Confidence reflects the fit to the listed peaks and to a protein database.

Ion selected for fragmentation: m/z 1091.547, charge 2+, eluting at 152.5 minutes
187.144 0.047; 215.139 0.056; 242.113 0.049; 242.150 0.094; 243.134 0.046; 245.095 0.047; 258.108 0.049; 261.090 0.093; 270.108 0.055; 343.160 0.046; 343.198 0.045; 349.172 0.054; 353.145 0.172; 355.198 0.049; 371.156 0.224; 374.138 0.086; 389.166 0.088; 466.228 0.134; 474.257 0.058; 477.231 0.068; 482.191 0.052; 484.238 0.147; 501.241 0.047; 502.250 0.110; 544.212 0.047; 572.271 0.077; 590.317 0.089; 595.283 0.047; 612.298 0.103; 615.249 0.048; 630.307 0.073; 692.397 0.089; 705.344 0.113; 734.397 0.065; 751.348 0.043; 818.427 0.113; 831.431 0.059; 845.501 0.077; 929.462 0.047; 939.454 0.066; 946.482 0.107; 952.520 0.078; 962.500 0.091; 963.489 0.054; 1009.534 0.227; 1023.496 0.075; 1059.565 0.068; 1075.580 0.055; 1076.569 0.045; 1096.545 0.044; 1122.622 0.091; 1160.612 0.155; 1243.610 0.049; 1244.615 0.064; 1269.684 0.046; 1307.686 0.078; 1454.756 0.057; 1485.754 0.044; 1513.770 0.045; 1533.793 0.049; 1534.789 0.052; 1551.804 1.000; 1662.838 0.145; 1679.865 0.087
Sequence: ESATLQPFFTLQLDIQSDK with an M+1 precursor - highly likely
Mods: none
Chemical formula: C98H153N23O33
Theoretical neutral mass: 2180.1001 Da
Backbone bonds with an ion: 13 of 18
Protein: Ubiquitin carboxyl-terminal hydrolase 10 (USP10, Q14694)
Protein positions: 621-639
Ions assigned:
- 187.14: int TL-CO
- 215.14: int TL
- 242.15: int LQ
- 270.11: b3-H2O
- 343.20: int TLQ
- 349.17: y3
- 371.16: b4-H2O
- 389.17: b4
- 474.26: a5
- 477.23: y4
- 484.24: b5-H2O
- 502.25: b5
- 590.32: y5
- 612.30: b6-H2O
- 630.31: b6
- 705.34: y6
- 818.43: y7
- 831.43: y14-H2O^2
- 929.46: y8-NH3
- 946.48: y8
- 1059.57: y9
- 1160.61: y10
- 1307.69: y11
- 1454.76: y12
- 1533.79: y13-H2O
- 1534.79: y13-NH3
- 1551.80: y13
- 1662.84: y14-NH3
- 1679.87: y14

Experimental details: The sample is from Homo sapiens. Protease used: trypsin. Fragmented using HCD.